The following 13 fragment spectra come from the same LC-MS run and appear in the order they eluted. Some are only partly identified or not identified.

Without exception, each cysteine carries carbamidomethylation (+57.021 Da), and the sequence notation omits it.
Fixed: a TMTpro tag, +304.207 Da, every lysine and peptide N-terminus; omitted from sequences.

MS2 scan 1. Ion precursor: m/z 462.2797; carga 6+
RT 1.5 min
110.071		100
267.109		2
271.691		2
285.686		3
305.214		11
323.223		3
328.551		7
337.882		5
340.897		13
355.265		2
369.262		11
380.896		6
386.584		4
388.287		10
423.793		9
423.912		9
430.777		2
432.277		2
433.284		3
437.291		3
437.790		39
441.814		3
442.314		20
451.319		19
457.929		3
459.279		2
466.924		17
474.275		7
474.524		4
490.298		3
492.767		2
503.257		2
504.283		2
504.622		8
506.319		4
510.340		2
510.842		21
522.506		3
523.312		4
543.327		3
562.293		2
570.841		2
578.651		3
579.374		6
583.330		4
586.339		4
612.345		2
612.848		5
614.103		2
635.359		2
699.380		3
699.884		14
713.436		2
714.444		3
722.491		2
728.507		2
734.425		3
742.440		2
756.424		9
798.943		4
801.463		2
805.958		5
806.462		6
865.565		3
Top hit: KHHEEEIVHHKK isolated at M+1 (confidence 0.99)
PTMs: only the fixed ones | Chemical formula: C100[13C]28H207N27[15N]8O31 | Bonds covered: 11 of 11 | Organism: Homo sapiens | Measured neutral mass: 2767.635 Da (M+1 peak) | Order not shown by the fragments: none
Peaks accounted for:
* 110.071 = imm H
* 437.790 = b2 2+
* 510.842 = y3 2+
* 442.314 = y2 2+
* 451.319 = y1
* 466.924 = b6 3+
* 699.884 = b6 2+
* 340.897 = y3 3+
* 305.214 = tag ion
* 369.262 = b1 2+
* 423.912 = b5 3+
* 756.424 = b7 2+
* 504.622 = b7 3+
* 579.374 = y4 2+
* 380.896 = b4 3+
* 806.462 = b8 2+ iso1
* 337.882 = b3 3+
* 805.958 = b8 2+
* 386.584 = y4 3+
* 586.339 = y9 3+
* 583.330 = b9 3+
* 506.319 = b3 2+
* 543.327 = y8 3+
* 459.279 = parent-NH3 6+
* 635.359 = b5 2+
* 267.109 = internal HE
* 570.841 = b4 2+

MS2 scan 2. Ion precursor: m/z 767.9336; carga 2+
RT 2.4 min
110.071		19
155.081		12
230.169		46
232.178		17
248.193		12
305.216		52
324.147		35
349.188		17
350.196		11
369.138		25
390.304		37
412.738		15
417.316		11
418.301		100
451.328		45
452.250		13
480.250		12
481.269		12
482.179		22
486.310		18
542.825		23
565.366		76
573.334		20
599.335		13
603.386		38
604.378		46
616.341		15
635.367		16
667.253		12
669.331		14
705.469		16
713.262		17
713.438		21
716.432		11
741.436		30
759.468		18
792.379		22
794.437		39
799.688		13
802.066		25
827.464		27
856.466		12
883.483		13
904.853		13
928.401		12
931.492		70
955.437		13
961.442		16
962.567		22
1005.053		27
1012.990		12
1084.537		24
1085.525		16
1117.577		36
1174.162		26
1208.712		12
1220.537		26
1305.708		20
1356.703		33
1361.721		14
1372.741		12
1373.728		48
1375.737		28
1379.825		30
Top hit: IWHNDNK (confidence 0.90)
PTMs: only the fixed ones | Chemical formula: C57[13C]14H109N15[15N]4O18 | Error: -1.5 ppm | Bonds covered: 5 of 6 | Measured neutral mass: 1533.853 Da | Order not shown by the fragments: N4-D5
Peaks accounted for:
* 418.301 = b1
* 565.366 = y2
* 931.492 = y5
* 305.216 = tag ion
* 604.378 = b2
* 451.328 = y1
* 794.437 = y4
* 390.304 = a1
* 1117.577 = y6
* 741.436 = b3
* 1084.537 = b6
* 713.438 = a3
* 110.071 = imm H

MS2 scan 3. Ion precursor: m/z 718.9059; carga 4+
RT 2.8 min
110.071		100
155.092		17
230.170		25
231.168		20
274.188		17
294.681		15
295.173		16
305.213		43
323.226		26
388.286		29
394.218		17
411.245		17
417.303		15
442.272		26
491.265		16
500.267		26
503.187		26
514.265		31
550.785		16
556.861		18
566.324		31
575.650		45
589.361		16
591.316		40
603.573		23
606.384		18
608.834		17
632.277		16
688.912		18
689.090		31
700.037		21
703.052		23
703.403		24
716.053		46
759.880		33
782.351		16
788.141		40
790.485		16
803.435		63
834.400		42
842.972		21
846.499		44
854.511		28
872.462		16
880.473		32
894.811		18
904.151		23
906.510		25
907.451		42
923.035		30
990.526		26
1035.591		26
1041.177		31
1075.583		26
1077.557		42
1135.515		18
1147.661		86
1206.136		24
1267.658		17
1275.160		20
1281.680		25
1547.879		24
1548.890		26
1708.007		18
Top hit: HFVDSHHQKPVNAIIEHVR isolated at M+1 (confidence 0.99)
PTMs: only the fixed ones | Chemical formula: C117[13C]14H205N35[15N]4O33 | Bonds covered: 9 of 18 | Organism: Homo sapiens | Measured neutral mass: 2871.594 Da (M+1 peak) | Order not shown by the fragments: V3-D4, S5-H6, P10-E16, V18-R19
Peaks accounted for:
* 110.071 = imm H
* 1147.661 = y10
* 803.435 = b4
* 575.650 = b9 3+
* 305.213 = tag ion
* 514.265 = b6 2+
* 923.035 = y13 2+
* 854.511 = y12 2+
* 442.272 = b1
* 1708.007 = y12
* 394.218 = y3-NH3
* 411.245 = y3
* 274.188 = y2
* 790.485 = y11 2+
* 872.462 = b5-H2O
* 295.173 = b2 2+

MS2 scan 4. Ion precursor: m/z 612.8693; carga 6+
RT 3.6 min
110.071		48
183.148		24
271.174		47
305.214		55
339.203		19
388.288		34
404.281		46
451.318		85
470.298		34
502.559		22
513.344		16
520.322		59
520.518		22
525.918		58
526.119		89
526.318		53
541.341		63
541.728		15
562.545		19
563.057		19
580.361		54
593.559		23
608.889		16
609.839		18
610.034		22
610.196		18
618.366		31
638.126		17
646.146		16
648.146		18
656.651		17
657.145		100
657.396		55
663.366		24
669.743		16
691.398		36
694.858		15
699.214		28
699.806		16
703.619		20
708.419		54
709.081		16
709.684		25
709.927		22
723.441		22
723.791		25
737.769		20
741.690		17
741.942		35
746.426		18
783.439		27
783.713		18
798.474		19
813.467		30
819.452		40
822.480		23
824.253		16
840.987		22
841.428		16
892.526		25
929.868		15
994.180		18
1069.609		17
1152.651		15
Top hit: VHLEKETKEEGKPLQQEK isolated at M+1 (confidence 0.90)
PTMs: only the fixed ones | Chemical formula: C133[13C]35H281N31[15N]10O47 | Bonds covered: 7 of 17 | Organism: Homo sapiens | Measured neutral mass: 3671.172 Da (M+1 peak) | Order not shown by the fragments: L3-T7, K8-E9, E10-Q15
Peaks accounted for:
* 451.318 = y1
* 541.341 = b2
* 305.214 = tag ion
* 708.419 = y3
* 580.361 = y2
* 110.071 = imm H
* 271.174 = b2 2+
* 404.281 = b1
* 819.452 = y4-NH3
* 691.398 = y3-NH3
* 723.441 = b7 2+
* 339.203 = internal PLQ
* 513.344 = a2
* 669.743 = b9 3+

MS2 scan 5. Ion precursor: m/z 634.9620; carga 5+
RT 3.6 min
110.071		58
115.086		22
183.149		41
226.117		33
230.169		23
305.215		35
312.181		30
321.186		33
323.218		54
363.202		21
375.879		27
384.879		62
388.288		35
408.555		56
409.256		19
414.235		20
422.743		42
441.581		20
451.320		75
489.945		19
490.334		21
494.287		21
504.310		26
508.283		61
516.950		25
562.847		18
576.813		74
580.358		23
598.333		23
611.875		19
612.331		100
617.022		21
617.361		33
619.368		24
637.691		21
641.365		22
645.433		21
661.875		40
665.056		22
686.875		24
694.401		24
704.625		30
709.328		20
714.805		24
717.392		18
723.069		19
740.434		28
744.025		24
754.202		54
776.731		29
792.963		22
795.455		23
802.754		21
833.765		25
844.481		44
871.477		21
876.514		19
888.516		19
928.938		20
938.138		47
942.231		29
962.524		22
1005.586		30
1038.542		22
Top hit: AQHVFQHAVPQEGKPITNQ(deam)K (confidence 0.90) / AQHVFQHAVPQEGKPITN(deam)QK (confidence 0.05)
Localization is not certain.
PTMs: deamidation on Q19 | Chemical formula: C124[13C]21H231N33[15N]6O39 | Error: -2.6 ppm | Bonds covered: 13 of 19 | Organism: Homo sapiens | Measured neutral mass: 3169.774 Da | Order not shown by the fragments: A1-Q2, F5-Q6, Q11-K14, P15-I16
Peaks accounted for for the leading candidate:
* 612.331 = b8 2+
* 451.320 = y1
* 576.813 = b7 2+
* 384.879 = b7 3+
* 508.283 = b6 2+
* 110.071 = imm H
* 408.555 = b8 3+
* 844.481 = internal PQEGK
* 661.875 = b9 2+
* 305.215 = tag ion
* 226.117 = internal PQ
* 617.361 = y11 3+ iso1
* 321.186 = b3 2+
* 1005.586 = y6
* 312.181 = b3-H2O 2+
* 740.434 = b4
* 504.310 = b2
* 694.401 = y3
* 619.368 = internal EGK
* 795.455 = y4
* 580.358 = y2
* 641.365 = b3
* 617.022 = y11 3+
* 494.287 = y6-H2O 2+
* 441.581 = b9 3+
* 876.514 = y10 2+

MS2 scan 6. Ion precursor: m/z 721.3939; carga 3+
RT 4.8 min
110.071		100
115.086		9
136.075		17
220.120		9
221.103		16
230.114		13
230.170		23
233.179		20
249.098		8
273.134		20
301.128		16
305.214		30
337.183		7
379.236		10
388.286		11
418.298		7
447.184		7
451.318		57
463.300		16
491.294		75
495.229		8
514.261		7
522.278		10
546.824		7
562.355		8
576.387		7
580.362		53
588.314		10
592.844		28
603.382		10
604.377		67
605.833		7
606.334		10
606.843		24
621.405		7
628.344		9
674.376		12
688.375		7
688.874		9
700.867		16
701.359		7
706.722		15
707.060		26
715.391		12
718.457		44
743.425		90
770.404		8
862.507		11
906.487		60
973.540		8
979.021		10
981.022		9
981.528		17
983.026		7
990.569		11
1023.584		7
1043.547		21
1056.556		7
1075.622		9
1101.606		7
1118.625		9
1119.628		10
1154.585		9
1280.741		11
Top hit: WIRTQ(deam)QHYYEK isolated at M+1 (confidence 0.90)
PTMs: deamidation on Q5 | Chemical formula: C88[13C]14H151N21[15N]4O26 | Bonds covered: 8 of 10 | Measured neutral mass: 2161.160 Da (M+1 peak) | Order not shown by the fragments: R3-Q5
Peaks accounted for:
* 110.071 = imm H
* 743.425 = y3
* 491.294 = b1
* 604.377 = b2
* 906.487 = y4
* 451.318 = y1
* 580.362 = y2
* 305.214 = tag ion
* 1043.547 = y5
* 273.134 = internal HY-CO
* 136.075 = imm Y
* 700.867 = b8-H2O 2+
* 463.300 = a1
* 301.128 = internal HY
* 715.391 = parent-NH3 3+
* 990.569 = b5
* 522.278 = y5 2+
* 1119.628 = b6 iso1
* 1154.585 = y6-NH3
* 628.344 = b7 2+
* 1118.625 = b6
* 973.540 = b5-NH3
* 770.404 = y9-H2O 2+
* 562.355 = y2-H2O
* 1101.606 = b6-NH3
* 576.387 = a2

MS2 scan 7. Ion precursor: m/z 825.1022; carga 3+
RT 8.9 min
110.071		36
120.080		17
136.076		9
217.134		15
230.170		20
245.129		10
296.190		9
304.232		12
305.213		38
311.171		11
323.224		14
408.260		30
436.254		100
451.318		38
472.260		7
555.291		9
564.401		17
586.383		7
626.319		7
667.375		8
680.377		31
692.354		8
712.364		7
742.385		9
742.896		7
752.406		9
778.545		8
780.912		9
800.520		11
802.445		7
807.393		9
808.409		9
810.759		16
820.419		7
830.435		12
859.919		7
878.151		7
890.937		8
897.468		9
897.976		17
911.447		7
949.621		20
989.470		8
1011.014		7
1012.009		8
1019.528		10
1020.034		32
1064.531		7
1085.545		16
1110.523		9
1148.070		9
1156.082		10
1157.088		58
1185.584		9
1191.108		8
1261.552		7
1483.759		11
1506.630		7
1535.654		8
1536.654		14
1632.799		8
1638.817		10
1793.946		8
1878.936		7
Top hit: MPFPVNHGASSEDTLLK with a sodium ion in place of a proton (+21.982 Da) (unlocalised) (confidence 0.40)
Measured neutral mass: 2472.285 Da
Peaks accounted for:
* 436.254 = b1
* 305.213 = tag ion
* 451.318 = y1
* 110.071 = imm H
* 680.377 = b3
* 408.260 = a1
* 564.401 = y2
* 120.080 = imm F
* 897.976 = y14 2+ iso1
* 311.171 = internal PVN
* 1483.759 = y11
* 1019.528 = y16 2+
* 742.385 = y11 2+
* 555.291 = b7-H2O 2+
* 897.468 = y14 2+
* 1793.946 = y14
* 1012.009 = b16 2+
* 692.354 = internal PFPVNH
* 778.545 = y4
* 1011.014 = y16-NH3 2+

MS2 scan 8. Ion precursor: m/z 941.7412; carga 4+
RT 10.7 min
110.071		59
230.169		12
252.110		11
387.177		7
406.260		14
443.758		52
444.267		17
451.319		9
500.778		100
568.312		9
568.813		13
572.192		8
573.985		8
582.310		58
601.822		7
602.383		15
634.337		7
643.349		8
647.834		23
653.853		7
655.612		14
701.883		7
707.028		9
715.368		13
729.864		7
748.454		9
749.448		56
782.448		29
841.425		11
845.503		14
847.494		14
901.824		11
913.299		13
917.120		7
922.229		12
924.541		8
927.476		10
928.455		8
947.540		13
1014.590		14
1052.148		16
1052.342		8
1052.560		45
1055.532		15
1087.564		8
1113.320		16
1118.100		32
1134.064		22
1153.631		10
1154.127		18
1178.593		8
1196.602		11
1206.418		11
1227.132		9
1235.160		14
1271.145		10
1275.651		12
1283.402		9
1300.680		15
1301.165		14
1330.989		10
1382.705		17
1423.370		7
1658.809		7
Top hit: TPVFHNYMYAPEDAEVLRPYSNVSNLK isolated at M+1 (confidence 0.99)
PTMs: only the fixed ones | Chemical formula: C159[13C]14H262N38[15N]4O49S | Bonds covered: 13 of 26 | Organism: Homo sapiens | Measured neutral mass: 3762.936 Da (M+1 peak) | Order not shown by the fragments: P11-D13, A14-E15, V16-L26
Peaks accounted for:
* 500.778 = b6 2+
* 110.071 = imm H
* 582.310 = b7 2+
* 749.448 = b4
* 443.758 = b5 2+
* 1118.100 = y17 2+
* 647.834 = b8 2+
* 1154.127 = y18 2+ iso1
* 1300.680 = y20 2+
* 602.383 = b3
* 406.260 = b1
* 847.494 = y12 2+
* 1235.160 = y19 2+
* 947.540 = y14 2+
* 252.110 = internal HN
* 1153.631 = y18 2+
* 748.454 = y4-NH3
* 451.319 = y1
* 1087.564 = y25 3+

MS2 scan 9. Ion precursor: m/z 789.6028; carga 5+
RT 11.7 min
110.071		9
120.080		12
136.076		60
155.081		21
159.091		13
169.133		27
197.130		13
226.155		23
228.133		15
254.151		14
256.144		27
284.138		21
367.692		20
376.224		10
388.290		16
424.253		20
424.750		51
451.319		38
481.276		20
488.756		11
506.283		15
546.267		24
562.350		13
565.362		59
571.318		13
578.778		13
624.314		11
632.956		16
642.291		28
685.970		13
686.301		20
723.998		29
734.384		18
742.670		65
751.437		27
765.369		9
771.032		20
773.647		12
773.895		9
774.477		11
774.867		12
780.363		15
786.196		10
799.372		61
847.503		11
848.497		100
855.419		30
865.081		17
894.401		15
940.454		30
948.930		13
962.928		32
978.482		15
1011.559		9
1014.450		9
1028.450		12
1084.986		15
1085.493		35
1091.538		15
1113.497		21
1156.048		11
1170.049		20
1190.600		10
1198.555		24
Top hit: HEYIEDVGECHNHMIGIGPVLNIYPWNK isolated at M+1 (confidence 0.98)
PTMs: only the fixed ones | Chemical formula: C166[13C]14H270N42[15N]4O49S2 | Bonds covered: 19 of 27 | Organism: Homo sapiens | Measured neutral mass: 3942.978 Da (M+1 peak) | Order not shown by the fragments: H1-E2, I4-E5, E9-N12, P19-N22
Peaks accounted for:
* 848.497 = y4
* 742.670 = b16 3+
* 799.372 = b18 3+
* 136.076 = imm Y
* 565.362 = y2
* 424.750 = y4 2+
* 451.319 = y1
* 1085.493 = b15 2+ iso1
* 962.928 = b13 2+
* 940.454 = b22 3+
* 642.291 = b13 3+
* 256.144 = internal PW-CO
* 169.133 = internal PV-CO
* 751.437 = y3
* 1198.555 = b18 2+
* 546.267 = b6 2+
* 155.081 = internal GP
* 284.138 = internal PW
* 1113.497 = b16 2+
* 1170.049 = b17 2+
* 367.692 = b3 2+
* 424.253 = internal PVLN
* 686.301 = b14 3+ iso1
* 734.384 = b3
* 228.133 = internal LN
* 780.363 = b17 3+
* 506.283 = y5 2+
* 894.401 = b12 2+
* 1091.538 = b6
* 1084.986 = b15 2+
* 254.151 = internal GPV
* 197.130 = internal PV
* 571.318 = b2
* 159.091 = imm W
* 685.970 = b14 3+
* 1028.450 = b14 2+
* 624.314 = b8 2+
* 488.756 = b5 2+
* 1190.600 = b7
* 376.224 = y3 2+
* 1011.559 = y5
* 110.071 = imm H

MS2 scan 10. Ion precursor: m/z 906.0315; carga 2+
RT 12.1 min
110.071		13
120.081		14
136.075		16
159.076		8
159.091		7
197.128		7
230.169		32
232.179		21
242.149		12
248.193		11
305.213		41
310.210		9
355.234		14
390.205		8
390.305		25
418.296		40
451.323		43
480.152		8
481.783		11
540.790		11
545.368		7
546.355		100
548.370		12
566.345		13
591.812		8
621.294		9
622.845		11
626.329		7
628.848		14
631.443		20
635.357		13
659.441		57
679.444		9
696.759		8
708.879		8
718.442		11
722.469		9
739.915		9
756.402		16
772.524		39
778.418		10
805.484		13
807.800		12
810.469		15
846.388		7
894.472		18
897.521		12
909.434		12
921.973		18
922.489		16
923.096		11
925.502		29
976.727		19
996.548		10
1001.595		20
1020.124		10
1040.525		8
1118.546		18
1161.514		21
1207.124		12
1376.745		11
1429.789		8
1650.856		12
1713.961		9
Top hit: IQLINN(deam)MLDK (confidence 0.98)
PTMs: deamidation on N6 | Chemical formula: C68[13C]14H141N15[15N]4O23S | Error: -1.9 ppm | Bonds covered: 8 of 9 | Organism: Homo sapiens | Measured neutral mass: 1810.048 Da | Order not shown by the fragments: M7-L8
Peaks accounted for:
* 546.355 = b2
* 659.441 = b3
* 451.323 = y1
* 305.213 = tag ion
* 418.296 = b1
* 772.524 = b4
* 925.502 = y5
* 390.305 = a1
* 1001.595 = b6
* 631.443 = a3
* 810.469 = y4
* 355.234 = internal QLI
* 566.345 = y2
* 242.149 = internal QL
* 897.521 = parent-NH3 2+
* 1376.745 = y9-NH3

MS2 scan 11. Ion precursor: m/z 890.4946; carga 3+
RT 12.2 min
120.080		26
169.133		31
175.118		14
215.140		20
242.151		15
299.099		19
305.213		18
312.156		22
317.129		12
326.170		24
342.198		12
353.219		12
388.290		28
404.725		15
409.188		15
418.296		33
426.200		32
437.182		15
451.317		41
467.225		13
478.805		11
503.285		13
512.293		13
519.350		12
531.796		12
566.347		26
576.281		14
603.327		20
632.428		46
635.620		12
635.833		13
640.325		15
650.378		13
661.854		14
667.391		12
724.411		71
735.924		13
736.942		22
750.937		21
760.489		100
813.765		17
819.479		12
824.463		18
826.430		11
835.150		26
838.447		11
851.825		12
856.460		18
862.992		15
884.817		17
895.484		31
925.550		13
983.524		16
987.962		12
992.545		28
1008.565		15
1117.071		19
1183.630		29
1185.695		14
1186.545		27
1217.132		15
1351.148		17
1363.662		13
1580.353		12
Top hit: LTLQPVDNSTISLQMGTN(deam)K (confidence 0.99)
PTMs: deamidation on N18 | Chemical formula: C103[13C]14H199N25[15N]4O38S | Error: +0.6 ppm | Bonds covered: 11 of 18 | Organism: Homo sapiens | Measured neutral mass: 2668.462 Da | Order not shown by the fragments: P5-N8, S9-I11, S12-L13, Q14-M15
Peaks accounted for:
* 760.489 = b4
* 724.411 = y4
* 632.428 = b3
* 451.317 = y1
* 418.296 = b1
* 426.200 = internal PVDN
* 1183.630 = y8
* 566.347 = y2
* 312.156 = internal PVD
* 305.213 = tag ion
* 884.817 = parent-NH3 3+
* 983.524 = y6
* 1185.695 = b8
* 650.378 = y3-NH3
* 519.350 = b2
* 667.391 = y3
* 317.129 = internal QMG
* 838.447 = y5-NH3

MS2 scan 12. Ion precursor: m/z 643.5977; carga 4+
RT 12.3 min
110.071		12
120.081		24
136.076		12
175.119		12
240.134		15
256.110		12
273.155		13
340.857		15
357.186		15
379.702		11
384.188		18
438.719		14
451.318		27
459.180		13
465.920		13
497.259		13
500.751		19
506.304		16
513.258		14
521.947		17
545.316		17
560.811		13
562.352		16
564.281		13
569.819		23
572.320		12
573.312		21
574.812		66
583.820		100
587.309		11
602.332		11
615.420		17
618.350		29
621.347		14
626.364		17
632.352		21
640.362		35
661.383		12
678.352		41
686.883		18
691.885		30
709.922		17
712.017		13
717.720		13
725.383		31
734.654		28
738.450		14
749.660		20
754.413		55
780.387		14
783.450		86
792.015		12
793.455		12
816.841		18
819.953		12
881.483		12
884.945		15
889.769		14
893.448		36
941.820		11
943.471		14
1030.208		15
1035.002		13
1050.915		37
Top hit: MHPLPGTQLLDVAGGTGDIAFR isolated at M+1 (confidence 0.90)
PTMs: only the fixed ones | Chemical formula: C108[13C]7H185N29[15N]2O33S | Bonds covered: 9 of 21 | Organism: Homo sapiens | Measured neutral mass: 2570.362 Da (M+1 peak) | Order not shown by the fragments: M1-H2, P3-L4, P5-Q8, L10-D11, V12-A13, G14-T16, G17-D18, I19-F21
Peaks accounted for:
* 583.820 = b8 2+
* 783.450 = b4
* 574.812 = b8-H2O 2+
* 754.413 = b11 2+
* 678.352 = y6
* 893.448 = y9
* 640.362 = b9 2+
* 120.081 = imm F
* 573.312 = b2
* 384.188 = internal PGTQ
* 545.316 = a2
* 506.304 = y4
* 438.719 = y9-NH3 2+
* 175.119 = y1
* 110.071 = imm H

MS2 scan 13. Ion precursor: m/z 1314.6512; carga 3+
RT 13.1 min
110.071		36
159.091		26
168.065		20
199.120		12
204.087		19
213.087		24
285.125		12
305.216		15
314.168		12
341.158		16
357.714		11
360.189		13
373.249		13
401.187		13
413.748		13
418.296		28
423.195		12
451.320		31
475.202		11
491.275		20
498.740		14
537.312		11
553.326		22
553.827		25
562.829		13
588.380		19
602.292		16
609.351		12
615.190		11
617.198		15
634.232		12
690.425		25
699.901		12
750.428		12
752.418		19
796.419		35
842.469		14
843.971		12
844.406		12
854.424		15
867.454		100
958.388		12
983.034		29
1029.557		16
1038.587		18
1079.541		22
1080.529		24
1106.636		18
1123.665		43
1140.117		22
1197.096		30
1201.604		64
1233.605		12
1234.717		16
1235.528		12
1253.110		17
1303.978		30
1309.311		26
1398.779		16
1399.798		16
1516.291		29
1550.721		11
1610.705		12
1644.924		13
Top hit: GEFSAAPDPGWPDCFNSGVFVFQPSLHTHK isolated at M+2 (confidence 0.90)
PTMs: only the fixed ones | Chemical formula: C169[13C]14H261N41[15N]4O50S | Bonds covered: 11 of 29 | Organism: Homo sapiens | Measured neutral mass: 3940.932 Da (M+2 peak) | Order not shown by the fragments: G1-E2, F3-A5, P7-D8, P9-G10, W11-V19, F20-V21, F22-Q23, P24-L26, H27-T28
Peaks accounted for:
* 867.454 = b6
* 1123.665 = y7
* 110.071 = imm H
* 796.419 = b5
* 451.320 = y1
* 159.091 = imm W
* 553.827 = y7-NH3 2+
* 1079.541 = b8
* 553.326 = y7-H2O 2+
* 491.275 = b2
* 588.380 = y2
* 1106.636 = y7-NH3
* 1398.779 = y9
* 305.216 = tag ion
* 413.748 = y4 2+
* 1644.924 = y11
* 634.232 = internal PDCFN
* 1233.605 = b10
* 699.901 = y9 2+

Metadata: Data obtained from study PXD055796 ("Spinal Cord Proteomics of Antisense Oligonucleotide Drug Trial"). Species of origin: Homo sapiens. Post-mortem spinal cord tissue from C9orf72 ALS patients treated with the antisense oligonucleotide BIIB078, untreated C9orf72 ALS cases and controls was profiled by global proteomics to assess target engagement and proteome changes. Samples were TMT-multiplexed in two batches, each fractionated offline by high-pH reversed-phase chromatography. The proteins had been digested by trypsin. For these measurements the instrument was Orbitrap Astral and fragmentation was done by HCD.